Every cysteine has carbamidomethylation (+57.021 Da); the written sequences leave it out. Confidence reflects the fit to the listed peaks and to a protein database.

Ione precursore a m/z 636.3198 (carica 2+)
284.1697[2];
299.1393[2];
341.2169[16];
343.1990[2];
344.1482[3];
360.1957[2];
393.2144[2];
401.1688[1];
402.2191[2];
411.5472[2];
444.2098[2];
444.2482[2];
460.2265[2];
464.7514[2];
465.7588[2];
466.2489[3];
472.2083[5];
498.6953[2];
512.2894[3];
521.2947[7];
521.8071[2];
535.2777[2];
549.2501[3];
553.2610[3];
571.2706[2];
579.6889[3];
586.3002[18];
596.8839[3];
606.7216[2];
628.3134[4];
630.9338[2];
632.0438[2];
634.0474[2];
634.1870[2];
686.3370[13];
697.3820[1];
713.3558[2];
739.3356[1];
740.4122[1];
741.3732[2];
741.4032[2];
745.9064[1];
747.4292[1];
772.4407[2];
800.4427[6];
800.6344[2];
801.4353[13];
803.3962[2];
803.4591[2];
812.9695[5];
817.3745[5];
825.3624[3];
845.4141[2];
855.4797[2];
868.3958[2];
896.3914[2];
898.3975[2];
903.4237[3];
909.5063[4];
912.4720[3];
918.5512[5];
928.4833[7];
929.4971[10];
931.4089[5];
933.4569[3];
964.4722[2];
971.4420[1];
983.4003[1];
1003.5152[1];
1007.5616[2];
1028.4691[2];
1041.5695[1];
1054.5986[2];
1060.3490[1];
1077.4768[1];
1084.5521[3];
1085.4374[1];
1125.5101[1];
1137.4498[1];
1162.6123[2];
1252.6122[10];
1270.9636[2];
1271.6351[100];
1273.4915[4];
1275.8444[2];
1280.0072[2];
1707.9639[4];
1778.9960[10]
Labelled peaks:
| m/z | ion |
|---|---|
| 341.2169 | y3 |
| 344.1482 | b3 |
| 444.2098 | a4 |
| 464.7514 | y7++ |
| 472.2083 | b4 |
| 521.2947 | y8++ |
| 586.3002 | y5 |
| 686.3370 | b5 |
| 800.4427 | y6 |
| 817.3745 | b6 |
| 903.4237 | a7 |
| 928.4833 | y7 |
| 931.4089 | b7 |
| 1028.4691 | b8 |
| 1041.5695 | y8 |
| 1125.5101 | b9 |
| 1271.6351 | prec |
Assignment: DDIQK(+86.04)MNPPK (0.90)
Mods: hydroxyisobutyrylation on K5
Elemental formula: C54H90N14O19S
Theoretical neutral mass: 1270.6227 Da
Precursor mass error: +1.8 ppm
Explained intensity: 51%
Backbone bonds with an ion: 8 of 9
Observed mass: 1270.625 Da

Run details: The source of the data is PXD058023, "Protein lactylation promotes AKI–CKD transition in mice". Material from Mus musculus was analysed. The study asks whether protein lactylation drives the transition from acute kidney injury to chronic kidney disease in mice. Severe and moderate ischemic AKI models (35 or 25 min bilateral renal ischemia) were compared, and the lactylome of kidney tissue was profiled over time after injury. Recorded for this sample: material: kidney. Protease for the digest: trypsin. MS instrument: timsTOF Pro. Fragment m/z values are singly charged equivalents where a charge could be assigned, and as recorded otherwise.